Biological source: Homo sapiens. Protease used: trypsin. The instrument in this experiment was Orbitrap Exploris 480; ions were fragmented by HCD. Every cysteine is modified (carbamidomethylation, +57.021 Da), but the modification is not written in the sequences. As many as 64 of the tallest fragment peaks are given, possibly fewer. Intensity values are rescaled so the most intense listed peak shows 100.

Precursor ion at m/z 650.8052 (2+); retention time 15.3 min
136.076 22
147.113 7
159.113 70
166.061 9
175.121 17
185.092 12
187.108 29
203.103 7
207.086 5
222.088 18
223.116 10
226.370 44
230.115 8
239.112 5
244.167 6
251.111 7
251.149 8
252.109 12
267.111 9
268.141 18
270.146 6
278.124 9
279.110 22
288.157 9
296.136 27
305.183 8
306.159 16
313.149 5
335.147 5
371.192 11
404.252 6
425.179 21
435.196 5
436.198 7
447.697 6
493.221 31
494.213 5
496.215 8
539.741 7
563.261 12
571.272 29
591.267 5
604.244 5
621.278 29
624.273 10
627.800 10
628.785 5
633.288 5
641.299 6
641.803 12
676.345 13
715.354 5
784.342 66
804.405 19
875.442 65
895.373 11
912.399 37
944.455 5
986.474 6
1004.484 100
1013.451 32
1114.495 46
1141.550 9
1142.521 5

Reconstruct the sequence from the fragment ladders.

Since the precursor at m/z 650.8052 has charge 2+, its neutral mass is 1299.596 Da.

y-ion series, C-terminus onward, starting at 19.018 (water plus a proton):
y1 175.121: +156.103 = R
y2 335.147: +160.026 = C(+57.02)
y3 436.198: +101.051 = T
y4 493.221: +57.023 = G
y5 621.278: +128.057 = Q
y6 784.342: +163.064 = Y
y7 912.399: +128.057 = Q
y8 1013.451: +101.052 = T
y9 1114.495: +101.044 = T
Remainder from the last y ion to MH+: 186.11 = a gap, perhaps S + V

b ions: N-terminus first, starting mass one proton (1.007):
b2 187.108: +186.101 = a gap, perhaps S + V
b3 288.157: +101.049 = T

Together the steps give [186.101 Da]TTQYQGTCR, with each open stretch written as its mass.

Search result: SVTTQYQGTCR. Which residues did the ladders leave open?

SV weighs 186.100, for the gap of 186.101.
Calculated mass 1299.588 Da; observed 1299.596 Da.

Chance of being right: 99%
Marked peaks:
136.08 → imm Y
159.11 → a2
175.12 → y1
185.09 → internal-TT-H2O
187.11 → b2
203.10 → internal-TT
230.12 → internal-TQ
270.15 → b3-H2O
288.16 → b3
335.15 → y2
371.19 → b4-H2O
436.20 → y3
447.70 → y7-H2O++
493.22 → y4
604.24 → y5-NH3
621.28 → y5
641.80 → prec-H2O++
784.34 → y6
895.37 → y7-NH3
912.40 → y7
1013.45 → y8
1114.50 → y9